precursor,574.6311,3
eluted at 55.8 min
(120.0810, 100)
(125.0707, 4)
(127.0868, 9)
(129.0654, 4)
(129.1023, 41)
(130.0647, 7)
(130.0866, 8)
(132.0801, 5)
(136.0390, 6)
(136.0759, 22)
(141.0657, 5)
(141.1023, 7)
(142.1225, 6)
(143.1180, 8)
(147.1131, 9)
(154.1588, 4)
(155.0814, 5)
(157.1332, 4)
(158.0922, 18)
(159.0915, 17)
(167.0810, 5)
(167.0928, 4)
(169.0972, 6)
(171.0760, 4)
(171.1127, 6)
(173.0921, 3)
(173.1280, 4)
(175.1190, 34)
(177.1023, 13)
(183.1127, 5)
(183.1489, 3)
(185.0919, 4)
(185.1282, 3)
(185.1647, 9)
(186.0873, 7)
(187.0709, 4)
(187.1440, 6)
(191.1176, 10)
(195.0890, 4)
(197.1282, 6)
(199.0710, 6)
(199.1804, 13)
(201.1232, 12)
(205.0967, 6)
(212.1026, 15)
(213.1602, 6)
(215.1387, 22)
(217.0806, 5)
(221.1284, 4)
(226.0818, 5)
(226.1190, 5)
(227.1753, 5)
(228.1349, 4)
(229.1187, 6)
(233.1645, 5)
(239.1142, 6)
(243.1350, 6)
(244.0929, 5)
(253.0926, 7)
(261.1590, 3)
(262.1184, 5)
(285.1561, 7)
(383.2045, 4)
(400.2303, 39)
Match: LENAVLLWMHDPAGR
Certainty: tentative, 60%
Other candidates: none found
Observed mass: 1720.871 Da
Fragment ions:
* 400.2303 = y4
* 175.1190 = y1
* 215.1387 = a2
* 158.0922 = y1-17
* 159.0915 = immonium W
* 285.1561 = NAV internal
* 243.1350 = b2
* 226.1190 = PAG internal
* 383.2045 = y4-17

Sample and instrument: Peptides were generated by digestion with trypsin. MS/MS fragmentation: HCD.